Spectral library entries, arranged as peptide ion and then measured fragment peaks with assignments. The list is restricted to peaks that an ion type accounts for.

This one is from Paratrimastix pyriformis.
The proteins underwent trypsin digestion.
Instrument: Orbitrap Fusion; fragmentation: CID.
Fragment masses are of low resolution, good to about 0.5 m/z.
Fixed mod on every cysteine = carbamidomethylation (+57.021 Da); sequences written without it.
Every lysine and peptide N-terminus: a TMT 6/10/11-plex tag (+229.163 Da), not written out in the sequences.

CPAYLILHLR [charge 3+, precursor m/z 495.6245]
175.14 9 y1
326.29 22 y5++
390.23 19 b1
417.69 40 b5++
425.34 69 y3
538.40 100 y4
558.19 50 b3
651.42 65 y5
652.38 11 y5 isotope
721.38 67 b4
722.39 12 b4 isotope
764.49 26 y6
834.49 62 b5
Confidence: 99%

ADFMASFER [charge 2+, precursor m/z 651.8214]
273.35 7 a1
301.26 8 b1
416.21 85 b2
451.25 4 y3
538.11 10 y4
563.24 16 b3
609.25 16 y5
642.86 59 p-H2O++
694.35 28 b4
740.30 9 y6
765.48 29 b5
834.44 19 b6-H2O
852.40 26 b6
887.43 100 y7
971.50 4 a7
981.47 11 b7-H2O
999.48 10 b7
1002.58 20 y8
1100.58 6 a8
1128.70 47 b8
Confidence: 99%

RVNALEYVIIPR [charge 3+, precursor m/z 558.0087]
175.24 6 y1
255.15 14 y2-NH3
272.24 10 y2
300.27 4 b3++
335.71 10 b4++
385.35 22 y3
456.81 98 b6++
498.33 83 y4
499.21 9 y4 isotope
538.27 63 b7++
552.29 36 p-H2O+++
587.93 100 b8++
597.44 42 y5
598.56 5 y5 isotope
670.37 5 b4
700.97 26 b10++
760.60 70 y6
783.50 4 b5
889.67 19 y7
912.63 17 b6
1073.71 3 y9
1075.76 8 b7
1287.97 5 b9
Confidence: 99%